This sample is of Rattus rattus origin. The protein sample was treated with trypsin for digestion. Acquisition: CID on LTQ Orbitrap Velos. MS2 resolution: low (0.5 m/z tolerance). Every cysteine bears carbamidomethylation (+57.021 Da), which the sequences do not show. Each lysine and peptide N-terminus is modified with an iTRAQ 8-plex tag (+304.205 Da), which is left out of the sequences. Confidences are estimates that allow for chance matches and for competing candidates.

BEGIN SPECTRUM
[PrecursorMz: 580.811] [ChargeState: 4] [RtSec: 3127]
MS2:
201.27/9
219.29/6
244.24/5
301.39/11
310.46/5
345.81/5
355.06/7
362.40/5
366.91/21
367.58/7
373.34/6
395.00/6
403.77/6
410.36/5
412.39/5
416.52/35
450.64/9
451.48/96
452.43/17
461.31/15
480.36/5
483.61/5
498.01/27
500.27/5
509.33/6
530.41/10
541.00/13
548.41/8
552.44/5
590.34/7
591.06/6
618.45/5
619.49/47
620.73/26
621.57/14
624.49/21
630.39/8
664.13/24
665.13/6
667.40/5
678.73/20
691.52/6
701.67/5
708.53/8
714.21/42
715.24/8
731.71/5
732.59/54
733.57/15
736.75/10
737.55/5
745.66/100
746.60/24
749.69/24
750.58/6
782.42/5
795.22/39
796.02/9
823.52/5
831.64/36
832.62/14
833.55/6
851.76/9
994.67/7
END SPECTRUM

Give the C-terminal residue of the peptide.
Lysine, symbol K.

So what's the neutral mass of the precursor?
2319.215 Da, where the mass equals 4 times (m/z − 1.00728).

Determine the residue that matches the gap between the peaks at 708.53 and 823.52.
The distance between the peaks is 114.99, which fits the residue mass of aspartate (D), 115.03.

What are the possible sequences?
- GVSAIVYM[Oxidation]VDAADQEK (prob. 0.99)

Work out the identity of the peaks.
451.48: y1 | 708.53: y3 | 823.52: y4 | 412.39: y4++ | 541.00: y7++ | 590.34: y8++ | 664.13: y9++ | 745.66: y10++ | 795.22: y11++ | 851.76: y12++ | 362.40: b1 | 461.31: b2 | 548.41: b3 | 619.49: b4 | 732.59: b5 | 366.91: b5++ | 831.64: b6 | 416.52: b6++ | 994.67: b7 | 498.01: b7++ | 678.73: b10++ | 714.21: b11++ | 749.69: b12++ | 691.52: y3-NH3 | 530.41: b3-H2O | 452.43: y1 isotope | 733.57: b5 isotope | 832.62: b6 isotope

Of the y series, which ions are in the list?
y1, y3, y4, y7, y8, y9, y10, y11 and y12.

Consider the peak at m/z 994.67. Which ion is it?
It is b7 at m/z 994.67: the first 7 residues (GVSAIVY), charge 1+.

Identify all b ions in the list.
b1, b2, b3, b4, b5, b6, b7, b10, b11 and b12.

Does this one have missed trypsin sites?
The peptide contains none.